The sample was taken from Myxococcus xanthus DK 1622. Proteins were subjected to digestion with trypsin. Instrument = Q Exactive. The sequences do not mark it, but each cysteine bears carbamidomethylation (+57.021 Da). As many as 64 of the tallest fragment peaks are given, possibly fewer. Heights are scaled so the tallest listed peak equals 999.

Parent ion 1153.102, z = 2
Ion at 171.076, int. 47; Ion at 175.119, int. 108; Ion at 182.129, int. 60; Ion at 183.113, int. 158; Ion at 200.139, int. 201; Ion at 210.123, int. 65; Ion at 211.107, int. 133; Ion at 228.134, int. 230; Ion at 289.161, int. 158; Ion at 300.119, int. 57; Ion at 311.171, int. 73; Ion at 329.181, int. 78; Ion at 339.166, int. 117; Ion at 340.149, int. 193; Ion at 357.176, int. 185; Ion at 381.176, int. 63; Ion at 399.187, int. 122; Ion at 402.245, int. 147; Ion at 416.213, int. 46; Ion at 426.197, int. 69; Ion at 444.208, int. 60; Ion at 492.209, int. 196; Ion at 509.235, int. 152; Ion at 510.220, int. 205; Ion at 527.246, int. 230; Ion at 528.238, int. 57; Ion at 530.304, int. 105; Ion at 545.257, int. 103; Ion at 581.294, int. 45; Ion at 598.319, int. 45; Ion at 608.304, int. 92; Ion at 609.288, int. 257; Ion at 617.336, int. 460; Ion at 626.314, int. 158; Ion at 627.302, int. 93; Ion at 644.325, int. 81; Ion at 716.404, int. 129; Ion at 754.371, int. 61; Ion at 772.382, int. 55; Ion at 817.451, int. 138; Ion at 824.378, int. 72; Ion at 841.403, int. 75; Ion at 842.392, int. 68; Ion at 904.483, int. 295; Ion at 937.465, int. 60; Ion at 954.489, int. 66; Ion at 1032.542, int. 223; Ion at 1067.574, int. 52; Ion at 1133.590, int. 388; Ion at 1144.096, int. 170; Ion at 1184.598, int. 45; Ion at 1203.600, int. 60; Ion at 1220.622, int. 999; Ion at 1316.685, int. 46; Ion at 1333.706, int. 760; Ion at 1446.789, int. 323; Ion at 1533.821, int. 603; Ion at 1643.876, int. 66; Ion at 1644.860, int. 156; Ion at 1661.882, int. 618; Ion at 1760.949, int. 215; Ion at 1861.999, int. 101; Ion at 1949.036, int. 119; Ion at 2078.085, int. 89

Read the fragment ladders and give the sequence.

In neutral form, the 2+ precursor at m/z 1153.102 has a mass of 2304.189 Da.

y ladder from the C-terminus, baseline water + proton = 19.018:
y1 175.119: +156.101 = R
y2 289.161: +114.042 = N
y3 402.245: +113.084 = L/I
y4 530.304: +128.059 = Q
y5 617.336: +87.032 = S
y6 716.404: +99.068 = V
y7 817.451: +101.047 = T
y8 904.483: +87.032 = S
y9 1032.542: +128.059 = Q
y10 1133.590: +101.048 = T
y11 1220.622: +87.032 = S
y12 1333.706: +113.084 = L/I
y13 1446.789: +113.083 = L/I
y14 1533.821: +87.032 = S
y15 1661.882: +128.061 = Q
y16 1760.949: +99.067 = V
y17 1861.999: +101.050 = T
y18 1949.036: +87.037 = S
y19 2078.085: +129.049 = E
The whole peptide (MH+) lies 227.11 above the last y ion, matching a gap that fits L/I + N, or Q + V (order open)

With a proton (1.007) as the starting point, the b ladder from the N-terminus reads:
b2 228.134: +227.127 = a gap that fits A + R, or L/I + N, or Q + V (order open)
b3 357.176: +129.042 = E
b4 444.208: +87.032 = S
b5 545.257: +101.049 = T
b6 644.325: +99.068 = V
b7 772.382: +128.057 = Q

Together the steps give [227.127 Da]ESTVQSLLSTQSTVSQLNR, with each open stretch written as its mass. L is written for L/I.

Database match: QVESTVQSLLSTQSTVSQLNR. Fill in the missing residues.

227.127 Da is QV, whose residues add up to 227.127.
Peptide mass: 2304.192 Da (calculated).

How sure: very high
Fragment matches: y1 = 175.119; a2 = 200.139; b2-H2O = 210.123; b2-NH3 = 211.107; b2 = 228.134; y2 = 289.161; a3 = 329.181; b3-H2O = 339.166; b3-NH3 = 340.149; b3 = 357.176; y3 = 402.245; a4 = 416.213; b4-H2O = 426.197; b4 = 444.208; b5-H2O = 527.246; y4 = 530.304; b5 = 545.257; y5 = 617.336; b6-H2O = 626.314; b6-NH3 = 627.302; b6 = 644.325; y6 = 716.404; b7-H2O = 754.371; b7 = 772.382; y7 = 817.451; b8-H2O = 841.403; b8-NH3 = 842.392; y8 = 904.483; b9-H2O = 954.489; y9 = 1032.542; b10-H2O = 1067.574; y10 = 1133.590; precursor-H2O++ = 1144.096; y11-NH3 = 1203.600; y11 = 1220.622; y12-NH3 = 1316.685; y12 = 1333.706; y13 = 1446.789; y14 = 1533.821; y15-H2O = 1643.876; y15-NH3 = 1644.860; y15 = 1661.882; y16 = 1760.949; y17 = 1861.999; y18 = 1949.036; y19 = 2078.085